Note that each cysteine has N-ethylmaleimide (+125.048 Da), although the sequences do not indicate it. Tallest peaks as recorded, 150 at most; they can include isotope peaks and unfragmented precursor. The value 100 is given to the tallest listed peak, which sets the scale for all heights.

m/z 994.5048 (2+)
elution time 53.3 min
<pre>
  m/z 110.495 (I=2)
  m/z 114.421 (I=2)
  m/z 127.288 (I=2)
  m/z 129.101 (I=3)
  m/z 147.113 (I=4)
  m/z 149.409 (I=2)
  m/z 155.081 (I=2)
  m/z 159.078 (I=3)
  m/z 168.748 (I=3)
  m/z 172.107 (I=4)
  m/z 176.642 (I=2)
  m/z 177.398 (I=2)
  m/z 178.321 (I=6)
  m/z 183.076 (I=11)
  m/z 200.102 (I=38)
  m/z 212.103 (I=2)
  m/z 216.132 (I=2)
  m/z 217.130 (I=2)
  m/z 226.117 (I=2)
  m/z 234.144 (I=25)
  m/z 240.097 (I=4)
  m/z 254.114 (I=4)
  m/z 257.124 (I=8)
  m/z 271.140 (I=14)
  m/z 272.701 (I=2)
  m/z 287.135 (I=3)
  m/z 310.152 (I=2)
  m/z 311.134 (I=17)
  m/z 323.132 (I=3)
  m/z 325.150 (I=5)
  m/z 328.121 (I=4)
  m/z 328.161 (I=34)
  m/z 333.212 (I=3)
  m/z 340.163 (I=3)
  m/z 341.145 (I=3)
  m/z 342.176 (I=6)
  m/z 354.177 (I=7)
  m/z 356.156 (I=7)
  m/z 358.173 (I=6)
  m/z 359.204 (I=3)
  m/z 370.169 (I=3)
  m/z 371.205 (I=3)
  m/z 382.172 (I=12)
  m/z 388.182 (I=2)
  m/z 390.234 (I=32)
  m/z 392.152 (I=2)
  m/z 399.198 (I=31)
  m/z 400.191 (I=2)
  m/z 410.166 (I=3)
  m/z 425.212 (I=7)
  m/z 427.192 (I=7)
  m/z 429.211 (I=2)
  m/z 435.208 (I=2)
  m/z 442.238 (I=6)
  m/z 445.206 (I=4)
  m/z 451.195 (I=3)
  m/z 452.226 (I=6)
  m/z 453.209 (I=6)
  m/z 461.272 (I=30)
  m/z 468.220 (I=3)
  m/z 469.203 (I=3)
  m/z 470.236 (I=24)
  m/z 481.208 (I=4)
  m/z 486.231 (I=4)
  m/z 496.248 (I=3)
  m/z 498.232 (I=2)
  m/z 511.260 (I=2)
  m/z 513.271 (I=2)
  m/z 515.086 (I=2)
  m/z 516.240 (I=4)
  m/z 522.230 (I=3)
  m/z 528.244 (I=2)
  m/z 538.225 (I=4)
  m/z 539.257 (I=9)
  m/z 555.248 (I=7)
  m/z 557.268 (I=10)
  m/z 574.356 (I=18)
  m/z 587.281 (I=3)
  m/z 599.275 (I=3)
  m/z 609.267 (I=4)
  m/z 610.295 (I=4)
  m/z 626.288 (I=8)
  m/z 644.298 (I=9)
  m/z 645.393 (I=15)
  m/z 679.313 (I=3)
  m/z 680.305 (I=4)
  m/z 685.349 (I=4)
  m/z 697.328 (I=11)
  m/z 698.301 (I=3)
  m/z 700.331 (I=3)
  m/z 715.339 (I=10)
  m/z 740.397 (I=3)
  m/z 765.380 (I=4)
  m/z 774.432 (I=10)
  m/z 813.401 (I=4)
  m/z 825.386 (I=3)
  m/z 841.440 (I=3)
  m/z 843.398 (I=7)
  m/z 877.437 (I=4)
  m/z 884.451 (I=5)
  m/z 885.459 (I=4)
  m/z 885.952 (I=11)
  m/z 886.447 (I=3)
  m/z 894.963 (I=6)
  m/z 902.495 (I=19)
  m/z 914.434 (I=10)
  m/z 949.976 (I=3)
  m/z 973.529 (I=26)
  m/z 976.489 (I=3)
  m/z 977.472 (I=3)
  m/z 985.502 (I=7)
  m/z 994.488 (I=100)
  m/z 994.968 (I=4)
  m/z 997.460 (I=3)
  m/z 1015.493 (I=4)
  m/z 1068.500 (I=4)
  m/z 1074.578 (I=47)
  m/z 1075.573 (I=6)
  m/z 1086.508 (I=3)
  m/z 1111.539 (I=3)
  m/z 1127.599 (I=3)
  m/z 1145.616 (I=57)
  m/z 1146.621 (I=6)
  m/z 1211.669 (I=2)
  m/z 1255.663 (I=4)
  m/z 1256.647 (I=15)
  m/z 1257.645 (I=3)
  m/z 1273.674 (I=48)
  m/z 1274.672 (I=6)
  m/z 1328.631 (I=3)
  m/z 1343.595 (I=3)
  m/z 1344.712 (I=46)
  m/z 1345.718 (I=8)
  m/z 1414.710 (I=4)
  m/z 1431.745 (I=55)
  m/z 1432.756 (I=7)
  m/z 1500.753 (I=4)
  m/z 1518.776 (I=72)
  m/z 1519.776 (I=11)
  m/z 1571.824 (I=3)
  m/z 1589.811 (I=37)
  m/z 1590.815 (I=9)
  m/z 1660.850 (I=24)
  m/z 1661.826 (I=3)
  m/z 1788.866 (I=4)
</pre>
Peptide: AQQAASSAQATAQQ[+0.9840]ALAGVSK
ID confidence: 0.98
Molecular formula: C81H138N26O32
Calculated monoisotopic mass: 1986.9970 Da
Mass error: -1.0 ppm
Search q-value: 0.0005
Stretches of unproven order: A1-Q2
Interpreted peaks: 147.113 (y1); 234.144 (y2); 333.212 (y3); 390.234 (y4); 461.272 (y5); 574.356 (y6); 645.393 (y7); 774.432 (y8); 902.495 (y9); 973.529 (y10); 1074.578 (y11); 1145.616 (y12); 1273.674 (y13); 1344.712 (y14); 1431.745 (y15); 1518.776 (y16); 1589.811 (y17); 1660.850 (y18); 894.963 (y19++); 200.102 (b2); 328.161 (b3); 399.198 (b4); 470.236 (b5); 557.268 (b6); 644.298 (b7); 715.339 (b8); 843.398 (b9); 914.434 (b10); 1086.508 (b12); 129.101 (y1-H2O); 216.132 (y2-H2O); 1127.599 (y12-H2O); 1255.663 (y13-H2O); 1256.647 (y13-NH3); 1414.710 (y15-NH3); 1500.753 (y16-H2O); 885.952 (y19-H2O++); 949.976 (y20-H2O++); 183.076 (b2-NH3); 310.152 (b3-H2O); 311.134 (b3-NH3); 382.172 (b4-NH3); 452.226 (b5-H2O); 453.209 (b5-NH3); 539.257 (b6-H2O); 626.288 (b7-H2O); 697.328 (b8-H2O); 825.386 (b9-H2O); 1068.500 (b12-H2O); 172.107 (a2); 371.205 (a4); 442.238 (a5); 985.502 (precursor-H2O++); 159.078 (int. AS); 257.124 (int. QQ); 271.140 (int. QAA); 287.135 (int. SAQ); 358.173 (int. QAAS); 886.447 (y19-H2O++ M+1); 1075.573 (y11 M+1); 1146.621 (y12 M+1); 1257.645 (y13-NH3 M+1); 1274.672 (y13 M+1); 1345.718 (y14 M+1); 1432.756 (y15 M+1); 1519.776 (y16 M+1); 1590.815 (y17 M+1)

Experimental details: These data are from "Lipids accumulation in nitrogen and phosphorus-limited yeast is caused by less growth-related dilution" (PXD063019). Species in the dataset: Yarrowia lipolytica and Rhodotorula toruloides. Experimental condition: strain: IFO0880; material: cells; method: label-free data-dependent acquisition, Orbitrap Fusion Lumos. The proteins had been digested by trypsin. Precursor fragmentation: HCD.